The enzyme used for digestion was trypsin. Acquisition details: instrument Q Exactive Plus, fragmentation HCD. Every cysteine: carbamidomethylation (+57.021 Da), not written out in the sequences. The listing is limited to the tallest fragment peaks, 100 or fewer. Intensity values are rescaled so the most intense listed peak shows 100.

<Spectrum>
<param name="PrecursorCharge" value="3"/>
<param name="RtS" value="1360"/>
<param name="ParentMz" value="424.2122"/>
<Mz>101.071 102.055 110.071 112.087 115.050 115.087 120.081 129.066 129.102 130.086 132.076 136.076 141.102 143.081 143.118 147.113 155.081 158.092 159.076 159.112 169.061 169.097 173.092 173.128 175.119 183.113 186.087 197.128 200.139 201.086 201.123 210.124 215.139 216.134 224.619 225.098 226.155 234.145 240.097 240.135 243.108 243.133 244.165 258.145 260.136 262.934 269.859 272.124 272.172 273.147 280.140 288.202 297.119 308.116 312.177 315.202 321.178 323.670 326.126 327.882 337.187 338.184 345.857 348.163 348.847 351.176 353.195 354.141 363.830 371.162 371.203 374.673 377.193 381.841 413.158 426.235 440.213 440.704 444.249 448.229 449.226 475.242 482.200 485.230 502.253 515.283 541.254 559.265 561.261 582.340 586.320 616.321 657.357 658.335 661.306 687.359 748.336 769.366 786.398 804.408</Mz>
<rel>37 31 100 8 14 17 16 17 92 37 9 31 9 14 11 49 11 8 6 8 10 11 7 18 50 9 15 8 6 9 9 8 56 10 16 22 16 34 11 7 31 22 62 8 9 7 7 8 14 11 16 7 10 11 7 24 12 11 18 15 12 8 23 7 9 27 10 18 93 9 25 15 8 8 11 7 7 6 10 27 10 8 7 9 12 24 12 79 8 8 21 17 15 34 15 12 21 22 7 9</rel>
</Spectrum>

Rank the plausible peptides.
LEGGQQVGMHSK, confident, 99%

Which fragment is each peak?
{"101.071": "Q immonium", "102.055": "E immonium", "110.071": "H immonium", "129.102": "y1-18", "130.086": "y1-17", "147.113": "y1", "215.139": "a2", "216.134": "y2-18", "234.145": "y2", "243.108": "y4-17^2", "243.133": "b2", "280.140": "y5^2", "326.126": "internal-GMH", "353.195": "y3-18", "371.203": "y3", "413.158": "internal-GMHS", "485.230": "b5", "541.254": "y5-18", "559.265": "y5", "658.335": "y6", "769.366": "y7-17", "786.398": "y7"}
Likely interfering peptide: AAHAPPAAAAEAPK, charge 3, m/z 424.90; its peaks: b2 143.081, y2 244.165, y3 315.202, b4 351.176, b5 448.229, y5 515.283, y6 586.320, b7 616.321, y7 657.357, b8 687.359